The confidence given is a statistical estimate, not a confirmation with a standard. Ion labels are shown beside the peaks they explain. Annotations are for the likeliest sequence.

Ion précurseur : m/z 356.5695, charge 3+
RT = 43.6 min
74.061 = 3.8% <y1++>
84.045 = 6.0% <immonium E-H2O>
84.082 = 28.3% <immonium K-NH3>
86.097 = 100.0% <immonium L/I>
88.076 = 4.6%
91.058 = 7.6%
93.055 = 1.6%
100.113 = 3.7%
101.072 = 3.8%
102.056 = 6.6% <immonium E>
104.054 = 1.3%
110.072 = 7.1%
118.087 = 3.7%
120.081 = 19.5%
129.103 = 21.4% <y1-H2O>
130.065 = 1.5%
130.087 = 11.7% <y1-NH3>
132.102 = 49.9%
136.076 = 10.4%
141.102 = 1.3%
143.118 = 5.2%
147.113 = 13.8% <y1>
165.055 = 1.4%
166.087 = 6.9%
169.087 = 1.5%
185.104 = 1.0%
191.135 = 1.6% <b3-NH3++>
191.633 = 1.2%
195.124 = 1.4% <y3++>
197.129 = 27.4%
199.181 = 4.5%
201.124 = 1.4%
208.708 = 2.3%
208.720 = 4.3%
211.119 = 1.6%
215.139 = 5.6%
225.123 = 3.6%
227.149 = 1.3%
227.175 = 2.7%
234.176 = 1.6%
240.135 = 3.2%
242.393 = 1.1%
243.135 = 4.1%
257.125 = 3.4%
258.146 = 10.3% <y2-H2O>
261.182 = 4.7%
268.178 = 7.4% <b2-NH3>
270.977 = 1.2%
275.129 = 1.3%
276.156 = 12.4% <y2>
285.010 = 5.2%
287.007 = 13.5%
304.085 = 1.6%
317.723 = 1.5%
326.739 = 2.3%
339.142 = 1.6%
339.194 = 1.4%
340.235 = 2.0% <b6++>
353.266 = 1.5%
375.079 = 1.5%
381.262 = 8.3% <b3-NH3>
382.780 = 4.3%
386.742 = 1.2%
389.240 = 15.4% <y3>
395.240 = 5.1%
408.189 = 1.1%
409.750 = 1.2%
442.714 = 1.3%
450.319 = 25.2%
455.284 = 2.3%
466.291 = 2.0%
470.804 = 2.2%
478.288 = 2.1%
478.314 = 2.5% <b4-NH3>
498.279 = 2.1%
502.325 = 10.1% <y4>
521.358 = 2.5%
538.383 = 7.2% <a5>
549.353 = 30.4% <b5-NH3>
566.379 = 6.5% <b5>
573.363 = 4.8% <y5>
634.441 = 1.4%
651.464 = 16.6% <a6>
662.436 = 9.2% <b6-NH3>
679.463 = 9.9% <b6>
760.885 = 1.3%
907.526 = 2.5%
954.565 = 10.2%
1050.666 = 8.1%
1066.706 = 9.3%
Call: KRLPALLEK
Confidence: 0.99
Chemical formula: C49H90N14O12
Monoisotopic mass: 1066.6863 Da
Error: +0.4 ppm
Explained intensity: 52%
Order not fixed by the main ion series: K1-P4

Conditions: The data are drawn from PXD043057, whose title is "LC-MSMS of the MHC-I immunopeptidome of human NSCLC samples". Sample species: Homo sapiens. Conditions of this sample: material: lung tumor tissue; clinical group: non-small cell lung carcinoma; extract: MHC class I immunoprecipitation (W6/32), eluted peptides. Protease: none. MS used: orbitrap.